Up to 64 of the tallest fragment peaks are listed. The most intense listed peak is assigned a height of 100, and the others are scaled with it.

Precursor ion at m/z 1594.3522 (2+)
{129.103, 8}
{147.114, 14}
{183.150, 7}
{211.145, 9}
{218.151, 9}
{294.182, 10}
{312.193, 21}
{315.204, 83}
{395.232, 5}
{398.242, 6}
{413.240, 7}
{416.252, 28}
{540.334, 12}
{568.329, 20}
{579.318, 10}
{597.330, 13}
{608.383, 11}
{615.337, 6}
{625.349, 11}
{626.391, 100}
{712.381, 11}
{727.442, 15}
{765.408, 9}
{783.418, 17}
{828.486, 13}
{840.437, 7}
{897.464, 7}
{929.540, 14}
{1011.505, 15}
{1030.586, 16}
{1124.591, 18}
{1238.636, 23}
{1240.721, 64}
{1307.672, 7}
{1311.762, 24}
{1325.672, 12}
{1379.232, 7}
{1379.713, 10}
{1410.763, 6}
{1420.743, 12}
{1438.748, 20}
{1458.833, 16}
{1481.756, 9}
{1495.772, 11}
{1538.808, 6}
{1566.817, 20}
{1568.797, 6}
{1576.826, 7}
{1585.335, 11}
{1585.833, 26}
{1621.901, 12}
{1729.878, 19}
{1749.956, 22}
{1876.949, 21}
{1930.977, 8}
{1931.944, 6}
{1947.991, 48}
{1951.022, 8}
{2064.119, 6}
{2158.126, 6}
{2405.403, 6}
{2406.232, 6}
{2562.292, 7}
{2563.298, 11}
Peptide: IIGFHGSAGGNLNSLGAYFAPLTTTTPLTPAK (confidence 0.99)
PTMs: none | Calculated mass: 3186.6713 Da | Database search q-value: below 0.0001 | Observed mass: 3186.690 Da
Fragment ions: {"y1": 147.114, "y2": 218.151, "y3": 315.204, "y4": 416.252, "y6": 626.391, "y7": 727.442, "y8": 828.486, "y9": 929.540, "y10": 1030.586, "y12": 1240.721, "y13": 1311.762, "y14": 1458.833, "y15": 1621.901, "y17": 1749.956, "y20": 2064.119, "y28++": 1379.232, "b5": 568.329, "b6": 625.349, "b7": 712.381, "b8": 783.418, "b9": 840.437, "b10": 897.464, "b11": 1011.505, "b12": 1124.591, "b13": 1238.636, "b14": 1325.672, "b15": 1438.748, "b16": 1495.772, "b17": 1566.817, "b18": 1729.878, "b19": 1876.949, "b20": 1947.991, "b22": 2158.126, "b26": 2562.292, "y1-H2O": 129.103, "y4-H2O": 398.242, "y6-H2O": 608.383, "b8-H2O": 765.408, "b14-H2O": 1307.672, "b15-H2O": 1420.743, "b20-NH3": 1930.977, "a5": 540.334, "a15": 1410.763, "a17": 1538.808, "parent-H2O++": 1585.335, "parent-NH3++": 1585.833, "int. PL-CO": 183.150, "int. PL": 211.145, "int. PLT-H2O": 294.182, "int. PLT": 312.193, "int. PLTT": 413.240, "int. PLTTTT": 615.337, "b26 isotope": 2563.298}

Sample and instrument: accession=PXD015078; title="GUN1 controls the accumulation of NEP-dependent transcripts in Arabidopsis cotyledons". The sample originates from Arabidopsis thaliana. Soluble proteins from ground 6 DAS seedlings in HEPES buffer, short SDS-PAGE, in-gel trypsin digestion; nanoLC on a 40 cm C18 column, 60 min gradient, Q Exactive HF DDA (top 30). Experimental condition: strain: Col-0; genotype: wild type; material: seedlings (cotyledons); treatment: lincomycin; time: 6 days after sowing; extract: soluble protein fraction. Peptides were generated by digestion with trypsin.